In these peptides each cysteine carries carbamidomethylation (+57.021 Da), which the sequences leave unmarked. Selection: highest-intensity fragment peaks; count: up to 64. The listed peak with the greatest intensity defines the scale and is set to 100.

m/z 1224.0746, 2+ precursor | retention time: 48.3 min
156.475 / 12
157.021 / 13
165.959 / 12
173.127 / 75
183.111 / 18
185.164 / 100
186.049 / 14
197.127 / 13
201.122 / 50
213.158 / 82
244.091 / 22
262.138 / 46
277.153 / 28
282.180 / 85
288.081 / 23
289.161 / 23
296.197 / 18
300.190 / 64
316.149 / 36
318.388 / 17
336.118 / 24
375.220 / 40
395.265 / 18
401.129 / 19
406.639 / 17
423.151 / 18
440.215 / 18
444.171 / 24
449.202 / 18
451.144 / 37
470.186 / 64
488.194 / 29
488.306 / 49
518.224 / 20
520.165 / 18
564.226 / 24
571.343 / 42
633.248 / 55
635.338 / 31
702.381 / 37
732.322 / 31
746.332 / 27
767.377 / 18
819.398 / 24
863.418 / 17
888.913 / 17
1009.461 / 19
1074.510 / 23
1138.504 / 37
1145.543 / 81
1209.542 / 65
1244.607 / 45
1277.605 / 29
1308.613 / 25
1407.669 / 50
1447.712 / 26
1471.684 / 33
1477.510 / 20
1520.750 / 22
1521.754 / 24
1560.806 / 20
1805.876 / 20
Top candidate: VISIDGDYLYVAENEMM[Oxidation]LIDK
Confidence: likely
Could also be: VISIDGDYLYVAENEM[Oxidation]MLIDK - long shot
Too few site-determining ions to place the modification firmly.
Protein: Pyrrolo-quinoline quinone repeat domain-containing protein (Fjoh_0237, A5FNF3)
Explained peaks for the first candidate: 262.138 [y2] | 375.220 [y3] | 488.306 [y4] | 635.338 [y5] | 1009.461 [y8] | 1138.504 [y9] | 1209.542 [y10] | 1308.613 [y11] | 1471.684 [y12] | 213.158 [b2] | 300.190 [b3] | 863.418 [b8] | 571.343 [y5-CH4SO] | 702.381 [y6-CH4SO] | 1074.510 [y9-CH4SO] | 1145.543 [y10-CH4SO] | 1244.607 [y11-CH4SO] | 1407.669 [y12-CH4SO] | 1520.750 [y13-CH4SO] | 282.180 [b3-H2O] | 395.265 [b4-H2O] | 185.164 [a2] | 288.081 [internal DGD] | 316.149 [internal SID] | 336.118 [internal GDY] | 440.215 [internal YLY] | 444.171 [internal AENE] | 449.202 [internal GDYL] | 451.144 [internal DGDY] | 1521.754 [y13-CH4SO+i]

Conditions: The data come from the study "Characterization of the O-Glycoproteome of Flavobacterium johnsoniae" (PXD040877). The sample is from Flavobacterium johnsoniae UW101. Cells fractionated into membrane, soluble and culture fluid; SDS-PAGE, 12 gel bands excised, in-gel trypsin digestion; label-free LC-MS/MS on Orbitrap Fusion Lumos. Recorded for this sample: strain: UW101; material: soluble fraction; extract: SDS-PAGE gel bands, trypsin digest. Proteins were cut into peptides with trypsin. The experiment used Orbitrap Fusion Lumos as its mass spectrometer.